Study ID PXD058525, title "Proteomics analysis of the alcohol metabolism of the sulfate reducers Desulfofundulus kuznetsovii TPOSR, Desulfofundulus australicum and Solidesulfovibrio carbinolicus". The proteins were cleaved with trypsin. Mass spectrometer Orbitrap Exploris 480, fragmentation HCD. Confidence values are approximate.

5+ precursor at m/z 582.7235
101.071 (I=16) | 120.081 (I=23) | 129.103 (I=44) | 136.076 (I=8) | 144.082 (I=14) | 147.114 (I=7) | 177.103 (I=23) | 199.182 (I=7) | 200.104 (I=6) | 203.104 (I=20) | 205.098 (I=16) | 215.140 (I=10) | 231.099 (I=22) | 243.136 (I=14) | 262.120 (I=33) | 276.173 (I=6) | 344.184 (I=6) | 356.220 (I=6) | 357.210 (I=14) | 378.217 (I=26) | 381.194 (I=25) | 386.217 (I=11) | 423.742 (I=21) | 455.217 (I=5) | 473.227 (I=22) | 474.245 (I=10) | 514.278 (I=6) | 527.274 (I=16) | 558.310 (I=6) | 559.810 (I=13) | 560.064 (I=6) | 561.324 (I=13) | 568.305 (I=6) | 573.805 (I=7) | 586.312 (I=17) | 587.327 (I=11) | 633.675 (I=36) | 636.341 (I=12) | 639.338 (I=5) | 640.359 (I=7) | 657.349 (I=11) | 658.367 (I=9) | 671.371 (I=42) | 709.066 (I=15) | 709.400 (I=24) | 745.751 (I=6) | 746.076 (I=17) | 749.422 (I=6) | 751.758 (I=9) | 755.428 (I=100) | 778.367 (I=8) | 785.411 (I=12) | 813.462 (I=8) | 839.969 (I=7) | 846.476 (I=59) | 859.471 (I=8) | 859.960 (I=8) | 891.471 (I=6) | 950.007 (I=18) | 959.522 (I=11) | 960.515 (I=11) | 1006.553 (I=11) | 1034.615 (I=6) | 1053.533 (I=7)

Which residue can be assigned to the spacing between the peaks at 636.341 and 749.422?
Gap: 113.081 | Match: leucine or isoleucine (L/I) | Residue mass: 113.084

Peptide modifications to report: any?
No, none.

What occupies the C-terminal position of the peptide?
K (lysine).

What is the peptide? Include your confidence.
1) TEIELAQILGYGKKEDFKPIFDQVK	99%

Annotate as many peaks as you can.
{"imm Q": 101.07, "imm F": 120.08, "y1-H2O": 129.10, "imm Y": 136.08, "y1": 147.11, "internal-AQ": 200.10, "a2": 203.10, "internal-EI-CO": 215.14, "b2": 231.10, "internal-EI": 243.14, "internal-FK": 276.17, "b3": 344.18, "internal-IEL": 356.22, "y7^2": 423.74, "b4-H2O": 455.22, "b4": 473.23, "y9^2": 561.32, "b5-H2O": 568.31, "b5": 586.31, "y16^3": 633.68, "y5": 636.34, "b6-H2O": 639.34, "b6": 657.35, "y17^3": 671.37, "y18^3": 709.07, "y18^3 iso1": 709.40, "y6": 749.42, "y19^3": 751.76, "b7": 785.41, "y14^2": 839.97, "y7": 846.48, "y16^2": 950.01, "y17^2": 1006.55}

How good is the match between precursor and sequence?
Compared with the calculated m/z (582.7190), the error amounts to +7.7 ppm.

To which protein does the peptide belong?
Heat resistance protein YfdX1 (C3Y92_06055, A0A4P6HIE6, Solidesulfovibrio carbinolicus), residues 253 to 277.